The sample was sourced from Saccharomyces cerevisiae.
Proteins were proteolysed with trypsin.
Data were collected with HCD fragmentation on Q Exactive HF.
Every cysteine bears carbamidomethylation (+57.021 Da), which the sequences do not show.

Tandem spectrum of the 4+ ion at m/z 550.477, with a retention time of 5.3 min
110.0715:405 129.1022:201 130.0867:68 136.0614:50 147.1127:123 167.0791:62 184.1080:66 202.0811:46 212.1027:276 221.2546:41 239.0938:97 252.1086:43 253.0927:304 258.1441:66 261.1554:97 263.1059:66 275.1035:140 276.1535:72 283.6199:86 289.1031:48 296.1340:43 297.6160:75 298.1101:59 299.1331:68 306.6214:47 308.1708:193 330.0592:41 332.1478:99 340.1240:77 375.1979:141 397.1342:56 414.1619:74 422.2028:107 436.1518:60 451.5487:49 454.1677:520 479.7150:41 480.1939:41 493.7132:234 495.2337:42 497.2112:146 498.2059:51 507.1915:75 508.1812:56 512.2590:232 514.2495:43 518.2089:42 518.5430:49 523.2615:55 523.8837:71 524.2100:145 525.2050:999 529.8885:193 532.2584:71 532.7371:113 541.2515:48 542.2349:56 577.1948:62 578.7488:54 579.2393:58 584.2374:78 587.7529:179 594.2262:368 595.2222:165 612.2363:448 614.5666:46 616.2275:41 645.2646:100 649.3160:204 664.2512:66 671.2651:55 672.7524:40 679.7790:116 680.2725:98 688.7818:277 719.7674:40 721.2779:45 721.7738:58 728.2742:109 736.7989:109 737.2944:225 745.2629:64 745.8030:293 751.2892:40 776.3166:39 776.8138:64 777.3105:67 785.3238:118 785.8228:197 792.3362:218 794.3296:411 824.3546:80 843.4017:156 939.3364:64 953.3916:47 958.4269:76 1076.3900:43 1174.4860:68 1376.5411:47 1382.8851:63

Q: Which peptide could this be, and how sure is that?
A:
#1 HDSNASPNSDSEDGHHHNNK (secure, 99%)

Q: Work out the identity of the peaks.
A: 110.07 = imm H, 129.10 = y1-H2O, 130.09 = y1-NH3, 147.11 = y1, 184.11 = int PN-CO, 202.08 = int SN, 212.10 = int PN, 252.11 = int HN, 253.09 = b2, 261.16 = y2, 263.11 = b5++, 297.62 = b6-H2O++, 298.11 = b6-NH3++, 299.13 = int SPN, 306.62 = b6++, 332.15 = int GHH, 340.12 = b3, 375.20 = y3, 414.16 = int PNSD, 422.20 = y7++, 454.17 = b4, 479.72 = y8++, 495.23 = y4-NH3, 497.21 = a5, 507.19 = b5-H2O, 508.18 = b5-NH3, 512.26 = y4, 525.21 = b5, 529.89 = y14+++, 578.75 = y10-H2O++, 579.24 = y10-NH3++, 584.24 = a6, 587.75 = y10++, 594.23 = b6-H2O, 612.24 = b6, 645.26 = y11++, 649.32 = y5, 679.78 = y12-H2O++, 680.27 = y12-NH3++, 688.78 = y12++, 736.80 = y13-H2O++, 737.29 = y13-NH3++, 745.80 = y13++, 785.32 = y14-H2O++, 785.82 = y14-NH3++, 794.33 = y14++, 843.40 = y7, 958.43 = y8

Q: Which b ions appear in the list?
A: b2, b3, b4, b5 and b6.

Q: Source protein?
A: Mitochondrial outer membrane protein OM14 (OM14, P38325), residues 7 to 26.

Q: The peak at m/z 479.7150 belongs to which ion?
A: What appears at m/z 479.7150 is y8++, namely the last 8 residues (DGHHHNNK), charge 2+.